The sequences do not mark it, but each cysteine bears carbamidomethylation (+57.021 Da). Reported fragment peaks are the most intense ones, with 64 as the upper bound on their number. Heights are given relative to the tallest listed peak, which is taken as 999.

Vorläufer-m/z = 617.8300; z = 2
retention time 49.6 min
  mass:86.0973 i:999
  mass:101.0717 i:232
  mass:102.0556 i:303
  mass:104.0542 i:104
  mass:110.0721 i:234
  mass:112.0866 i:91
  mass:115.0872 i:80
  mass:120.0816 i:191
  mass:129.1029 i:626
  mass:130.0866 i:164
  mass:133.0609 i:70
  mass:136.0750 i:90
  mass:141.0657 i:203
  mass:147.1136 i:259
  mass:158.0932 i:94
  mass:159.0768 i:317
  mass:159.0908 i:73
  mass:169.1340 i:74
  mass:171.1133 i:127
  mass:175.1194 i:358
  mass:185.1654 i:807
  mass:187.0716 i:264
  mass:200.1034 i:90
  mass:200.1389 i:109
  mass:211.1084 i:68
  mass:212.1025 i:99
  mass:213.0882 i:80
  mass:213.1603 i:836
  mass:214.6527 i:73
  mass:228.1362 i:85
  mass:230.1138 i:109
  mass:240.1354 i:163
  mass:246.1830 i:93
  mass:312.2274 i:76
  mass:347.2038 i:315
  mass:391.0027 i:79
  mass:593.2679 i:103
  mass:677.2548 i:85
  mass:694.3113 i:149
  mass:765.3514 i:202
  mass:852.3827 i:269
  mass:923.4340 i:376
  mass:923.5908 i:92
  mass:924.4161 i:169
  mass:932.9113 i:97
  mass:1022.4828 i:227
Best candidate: VLVASATMDTAR 0.99
Mods: none | Chemical formula: C51H91N15O18S | Calculated mass: 1233.6387 Da | Precursor mass error: +5.4 ppm | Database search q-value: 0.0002 | From protein: Pre-mRNA-splicing factor ATP-dependent RNA helicase DHX16 (DHX16, O60231) | Organism: Homo sapiens | Observed mass: 1233.645 Da | Order taken from the database: V1-L2, M8-D9, T10-A11
Fragment matches: 175.1194 y1, 347.2038 y3, 593.2679 y5, 694.3113 y6, 765.3514 y7, 852.3827 y8, 923.4340 y9, 1022.4828 y10, 213.1603 b2, 312.2274 b3, 158.0932 y1-NH3, 185.1654 a2, 141.0657 internal AS-H2O, 159.0768 internal AS, 171.1133 internal VA, 212.1025 internal ASA-H2O, 230.1138 internal ASA, 86.0973 imm(L/I), 104.0542 imm(M), 112.0866 imm(R-NH3)

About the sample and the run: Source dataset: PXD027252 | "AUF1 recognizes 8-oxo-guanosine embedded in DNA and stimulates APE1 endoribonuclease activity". Sample origin: Homo sapiens. Sample conditions: treatment: bait: dsDNA with 8-oxo-riboG. Cleaved with trypsin. Instrument = Q Exactive; fragmentation = HCD.